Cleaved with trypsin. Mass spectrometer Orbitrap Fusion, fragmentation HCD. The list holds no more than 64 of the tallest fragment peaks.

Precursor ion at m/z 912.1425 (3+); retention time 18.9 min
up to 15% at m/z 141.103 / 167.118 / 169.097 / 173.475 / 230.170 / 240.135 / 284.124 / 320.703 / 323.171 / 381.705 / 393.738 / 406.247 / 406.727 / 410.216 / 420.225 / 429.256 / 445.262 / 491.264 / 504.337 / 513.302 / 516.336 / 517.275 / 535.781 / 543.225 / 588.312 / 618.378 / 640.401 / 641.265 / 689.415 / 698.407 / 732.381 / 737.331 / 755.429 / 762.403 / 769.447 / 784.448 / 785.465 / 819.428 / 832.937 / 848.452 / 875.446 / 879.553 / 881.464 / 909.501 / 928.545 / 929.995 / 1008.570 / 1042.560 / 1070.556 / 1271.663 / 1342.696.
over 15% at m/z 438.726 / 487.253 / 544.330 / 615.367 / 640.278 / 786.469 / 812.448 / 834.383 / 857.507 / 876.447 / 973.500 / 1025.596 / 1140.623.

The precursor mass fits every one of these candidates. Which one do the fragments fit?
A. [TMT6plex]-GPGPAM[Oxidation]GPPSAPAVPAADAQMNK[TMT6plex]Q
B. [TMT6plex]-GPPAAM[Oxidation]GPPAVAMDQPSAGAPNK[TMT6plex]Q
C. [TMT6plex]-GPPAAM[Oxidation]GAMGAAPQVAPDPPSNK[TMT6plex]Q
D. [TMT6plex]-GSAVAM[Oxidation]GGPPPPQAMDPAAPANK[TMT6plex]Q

The answer is D. Count the b and y ions that match: 2 for A, 4 for B, 2 for C and 24 for D.

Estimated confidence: very strong, 99%
Marked peaks:
int. PA-CO	141.10
int. PA	169.10
whole tag	230.17
int. PAA	240.14
int. DPA	284.12
int. PPQ	323.17
y5++	393.74
int. PPPQ	420.23
y6++	429.26
b3+	445.26
int. PPPQA	491.26
y2+	504.34
y8++	513.30
a4+	516.34
int. PPPPQ	517.28
int. PQAMD	543.23
b4+	544.33
int. PPPPQA	588.31
b5+	615.37
y3+	618.38
int. PPQAMD	640.28
int. PANK[TMT6plex]	640.40
y4+	689.42
b6-CH4SO+	698.41
b7-CH4SO+	755.43
b6+	762.40
y5-NH3+	769.45
y5+	786.47
b8-CH4SO+	812.45
b7+	819.43
y14++	832.94
a8+	848.45
y6+	857.51
b8+	876.45
y15++	881.46
b9-CH4SO+	909.50
y7+	928.55
y16++	930.00
b9+	973.50
y8-NH3+	1008.57
y8+	1025.60
a10+	1042.56
b10+	1070.56
y9+	1140.62
y10+	1271.66
y11+	1342.70